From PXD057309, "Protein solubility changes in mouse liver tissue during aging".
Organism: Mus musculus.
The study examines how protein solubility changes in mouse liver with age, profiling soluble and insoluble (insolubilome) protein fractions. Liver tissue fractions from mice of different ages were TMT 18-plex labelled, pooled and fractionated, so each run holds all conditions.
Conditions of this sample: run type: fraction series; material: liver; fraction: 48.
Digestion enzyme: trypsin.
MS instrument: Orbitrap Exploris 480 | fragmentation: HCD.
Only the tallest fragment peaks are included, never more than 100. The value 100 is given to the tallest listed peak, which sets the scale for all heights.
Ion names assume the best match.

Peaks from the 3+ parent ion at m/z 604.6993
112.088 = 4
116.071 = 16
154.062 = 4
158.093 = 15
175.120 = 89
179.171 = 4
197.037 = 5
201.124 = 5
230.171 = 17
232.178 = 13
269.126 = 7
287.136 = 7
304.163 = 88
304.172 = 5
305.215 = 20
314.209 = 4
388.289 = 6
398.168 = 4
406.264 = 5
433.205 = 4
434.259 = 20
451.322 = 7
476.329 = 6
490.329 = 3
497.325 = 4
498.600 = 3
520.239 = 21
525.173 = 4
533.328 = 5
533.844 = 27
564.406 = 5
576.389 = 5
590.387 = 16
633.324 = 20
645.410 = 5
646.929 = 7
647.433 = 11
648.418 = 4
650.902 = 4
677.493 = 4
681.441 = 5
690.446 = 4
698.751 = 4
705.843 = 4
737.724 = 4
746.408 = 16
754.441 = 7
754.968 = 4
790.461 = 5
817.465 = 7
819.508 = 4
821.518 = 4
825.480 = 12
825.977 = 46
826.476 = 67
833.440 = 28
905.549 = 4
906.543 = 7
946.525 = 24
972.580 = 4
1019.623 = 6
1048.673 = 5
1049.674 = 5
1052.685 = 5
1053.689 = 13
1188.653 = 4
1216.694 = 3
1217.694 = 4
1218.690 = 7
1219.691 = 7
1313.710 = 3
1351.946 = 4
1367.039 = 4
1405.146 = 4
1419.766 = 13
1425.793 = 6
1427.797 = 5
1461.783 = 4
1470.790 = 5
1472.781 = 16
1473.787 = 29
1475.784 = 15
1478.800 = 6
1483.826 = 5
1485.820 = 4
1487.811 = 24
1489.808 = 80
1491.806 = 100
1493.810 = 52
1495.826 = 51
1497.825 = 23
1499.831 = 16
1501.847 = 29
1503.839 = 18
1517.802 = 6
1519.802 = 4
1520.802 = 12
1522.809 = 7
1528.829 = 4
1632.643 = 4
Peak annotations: 175.120 y1+ +R, 304.163 y2+ +E, 433.205 y3+ +E, 520.239 y4+ +S, 633.324 y5+ +L, 746.408 y6+ +I, 833.440 y7+ +S, 946.525 y8+ +L, 434.259 b1+ +[TMTpro]-E, 490.329 b3++ +K[TMTpro]L, 533.844 b4++ +S, 590.387 b5++ +I, 646.929 b6++ +L, 690.446 b7++ +S, 754.968 b8++ +E, 158.093 y1-NH3+, 287.136 y2-NH3+, 1048.673 b4-H2O+, 681.441 b7-H2O++, 406.264 a1+, 906.543 precursor++, 314.209 int. LSI, 112.088 immonium R-NH3, 305.215 cleaved tag, 1049.674 b4-H2O+ isotope
Candidates:
1. [TMTpro]-EK[TMTpro]LSILSEER 99%
Modifications: a TMTpro tag on the N-terminus and a TMTpro tag on K2 | Formula: C67[13C]14H140N16[15N]4O25 | Precursor error: +6.1 ppm | Intensity explained: 33% | Cleavages seen: 9 of 9 | Protein: Spectrin alpha chain, non-erythrocytic 1 (Sptan1, P16546) | Position in protein: 440-449 | Order not shown by the fragments: none